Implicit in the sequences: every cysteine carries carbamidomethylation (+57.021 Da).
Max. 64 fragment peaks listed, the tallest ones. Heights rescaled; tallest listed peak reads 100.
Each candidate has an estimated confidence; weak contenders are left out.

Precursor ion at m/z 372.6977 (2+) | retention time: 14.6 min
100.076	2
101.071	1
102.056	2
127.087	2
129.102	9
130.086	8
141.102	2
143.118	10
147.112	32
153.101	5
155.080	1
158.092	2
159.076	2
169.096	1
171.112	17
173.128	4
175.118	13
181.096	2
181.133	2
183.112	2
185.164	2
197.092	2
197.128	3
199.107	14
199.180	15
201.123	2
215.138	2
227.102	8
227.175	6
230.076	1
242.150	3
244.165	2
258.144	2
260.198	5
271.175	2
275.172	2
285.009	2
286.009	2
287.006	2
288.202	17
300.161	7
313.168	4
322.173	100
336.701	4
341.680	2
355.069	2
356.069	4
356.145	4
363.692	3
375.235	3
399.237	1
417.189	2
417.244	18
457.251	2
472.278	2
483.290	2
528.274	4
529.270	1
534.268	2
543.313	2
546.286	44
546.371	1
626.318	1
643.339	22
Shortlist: {"TPTSNPK": "confident"}
Cleavages seen: 4 of 6
Taxon: Marchantia polymorpha
Precursor neutral mass: 743.381 Da
Peak identities: y1-H2O = 129.102; y1-NH3 = 130.086; y1 = 147.112; a2 = 171.112; b2-H2O = 181.096; b2 = 199.107; y2 = 244.165; y6-H2O^2+ = 313.168; y6^2+ = 322.173; parent-H2O^2+ = 363.692; y5-H2O = 528.274; y5 = 546.286; y6-NH3 = 626.318; y6 = 643.339

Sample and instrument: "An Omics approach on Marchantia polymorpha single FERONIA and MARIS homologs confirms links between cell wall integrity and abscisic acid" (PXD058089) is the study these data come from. The specimen is from Marchantia polymorpha. Conditions of this sample: run type: fraction series; material: thallus with rhizoids; pooled conditions: Tak-1, Tak-2, Mpfer-1, Mpmri-1; extract: strong cation exchange fractionation; fraction: SCX fraction 5. Enzyme: trypsin. Peptides were fragmented with HCD and the spectra were recorded on Q Exactive Plus.